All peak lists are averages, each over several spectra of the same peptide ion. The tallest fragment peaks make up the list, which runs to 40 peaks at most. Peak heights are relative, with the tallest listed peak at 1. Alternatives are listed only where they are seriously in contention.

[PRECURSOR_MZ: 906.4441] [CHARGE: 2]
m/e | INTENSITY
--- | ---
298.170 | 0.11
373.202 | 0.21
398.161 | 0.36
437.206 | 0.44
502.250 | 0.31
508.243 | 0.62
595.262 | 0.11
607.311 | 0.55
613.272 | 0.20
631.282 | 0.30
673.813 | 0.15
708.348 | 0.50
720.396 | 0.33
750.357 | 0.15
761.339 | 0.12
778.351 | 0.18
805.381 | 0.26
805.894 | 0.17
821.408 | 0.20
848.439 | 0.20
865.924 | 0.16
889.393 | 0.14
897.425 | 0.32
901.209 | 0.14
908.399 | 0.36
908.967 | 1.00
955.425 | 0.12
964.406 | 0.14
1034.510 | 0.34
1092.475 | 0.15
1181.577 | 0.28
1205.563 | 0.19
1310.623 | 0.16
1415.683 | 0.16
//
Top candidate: TTLGEEFEGQIVAFDR (99%)
Modified residues: none; Intensity explained: 63%; Order not shown by the fragments: L3-G4, E8-G9, F14-R16
Fragment assignments:
  298.170 b3-H2O+
  373.202 b4+
  437.206 y3+
  502.250 b5+
  508.243 y4+
  607.311 y5+
  613.272 b6-H2O+
  631.282 b6+
  720.396 y6+
  750.357 a7+
  778.351 b7+
  805.381 y14++
  805.894 y14++ M+1
  848.439 y7+
  889.393 b8-H2O+
  897.425 precursor-H2O++
  964.406 b9+
  1034.510 y9+
  1092.475 b10+
  1181.577 y10+
  1205.563 b11+
  1310.623 y11+

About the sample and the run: Taxon: Zea mays. Fragmentation was carried out by CID.